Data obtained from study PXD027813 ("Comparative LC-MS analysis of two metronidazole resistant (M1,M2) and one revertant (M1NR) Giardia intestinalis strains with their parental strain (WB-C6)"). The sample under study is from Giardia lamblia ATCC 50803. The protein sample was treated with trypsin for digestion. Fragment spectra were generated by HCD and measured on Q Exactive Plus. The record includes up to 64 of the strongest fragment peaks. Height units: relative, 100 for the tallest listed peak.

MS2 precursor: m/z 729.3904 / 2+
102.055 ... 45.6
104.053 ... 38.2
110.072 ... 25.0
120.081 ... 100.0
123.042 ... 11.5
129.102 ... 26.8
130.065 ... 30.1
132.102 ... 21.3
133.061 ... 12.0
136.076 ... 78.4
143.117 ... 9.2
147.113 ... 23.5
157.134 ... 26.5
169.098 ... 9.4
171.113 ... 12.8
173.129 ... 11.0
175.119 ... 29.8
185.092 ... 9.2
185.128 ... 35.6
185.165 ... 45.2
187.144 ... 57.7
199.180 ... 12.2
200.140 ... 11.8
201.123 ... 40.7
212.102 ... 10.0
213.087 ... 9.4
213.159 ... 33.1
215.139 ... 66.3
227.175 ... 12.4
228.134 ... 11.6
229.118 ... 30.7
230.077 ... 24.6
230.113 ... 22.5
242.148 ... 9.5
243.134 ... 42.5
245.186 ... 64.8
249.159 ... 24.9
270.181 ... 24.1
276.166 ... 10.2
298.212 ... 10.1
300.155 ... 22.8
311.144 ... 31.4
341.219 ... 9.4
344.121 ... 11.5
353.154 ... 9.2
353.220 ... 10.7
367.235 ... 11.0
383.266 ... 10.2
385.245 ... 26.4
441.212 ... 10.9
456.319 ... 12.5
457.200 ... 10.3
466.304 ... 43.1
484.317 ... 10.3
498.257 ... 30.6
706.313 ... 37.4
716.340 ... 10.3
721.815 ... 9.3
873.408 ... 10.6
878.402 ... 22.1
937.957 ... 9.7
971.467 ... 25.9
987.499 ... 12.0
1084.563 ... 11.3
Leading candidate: LVASESEPSALELL, probability 85%
Mods: none
Error: +0.1 ppm
Cleavages seen: 6 of 13
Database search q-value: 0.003
From protein: Kinase, CMGC DYRK (GL50803_00137695, A8BTU8)
Position in protein: 41-54
Measured neutral mass: 1456.766 Da
Order not fixed by the main ion series: L1-V2, A3-E7, P8-A10
Labelled peaks: 132.102 (y1) | 245.186 (y2) | 213.159 (b2) | 716.340 (b7) | 971.467 (b10) | 1084.563 (b11) | 227.175 (y2-H2O) | 353.220 (b4-H2O) | 185.165 (a2) | 102.055 (imm(E))